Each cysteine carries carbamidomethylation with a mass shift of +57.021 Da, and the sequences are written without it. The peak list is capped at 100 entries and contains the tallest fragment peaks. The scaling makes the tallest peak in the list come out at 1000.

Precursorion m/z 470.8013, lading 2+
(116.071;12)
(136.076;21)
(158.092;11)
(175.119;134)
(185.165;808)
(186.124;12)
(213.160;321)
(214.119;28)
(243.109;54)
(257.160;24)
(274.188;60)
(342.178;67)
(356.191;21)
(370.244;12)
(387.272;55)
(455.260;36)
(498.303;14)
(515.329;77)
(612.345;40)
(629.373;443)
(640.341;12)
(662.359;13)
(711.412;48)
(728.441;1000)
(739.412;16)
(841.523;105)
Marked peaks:
y1 175.119
y2 274.188
y3 387.272
y4 515.329
y5 629.373
y6 728.441
y7 841.523
b2 213.160
y1-NH3 158.092
y2-NH3 257.160
y3-NH3 370.244
y4-NH3 498.303
y5-NH3 612.345
y6-NH3 711.412
a2 185.165
VN-CO internal 186.124
VN internal 214.119
NQ internal 243.109
VNQ internal 342.178
NQI internal 356.191
IVNQ internal 455.260
Possible sequences: {"VIVNQIVR": "high"}
Chemical formula: C42H77N13O11; Monoisotopic mass: 939.5866 Da; Mass error: +1.6 ppm; Matched intensity: 98%; Cleavages seen: 7 of 7; Residues the ladder does not order: none

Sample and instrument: This one is from Synechococcus elongatus PCC 7942 = FACHB-805. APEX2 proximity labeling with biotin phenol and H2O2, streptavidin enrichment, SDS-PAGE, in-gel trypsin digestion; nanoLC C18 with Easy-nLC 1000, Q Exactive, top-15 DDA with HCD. Recorded for this sample: strain: PCC 7942; material: cells; genotype: sucrose export strain (CscB-SPS); extract: streptavidin-enriched biotinylated proteins; comparison: ManS-APEX2 bait versus parent strain without fusion. Protease used: trypsin. Source instrument: Q Exactive. Fragments with a clear isotope pattern were recalculated as singly charged ions.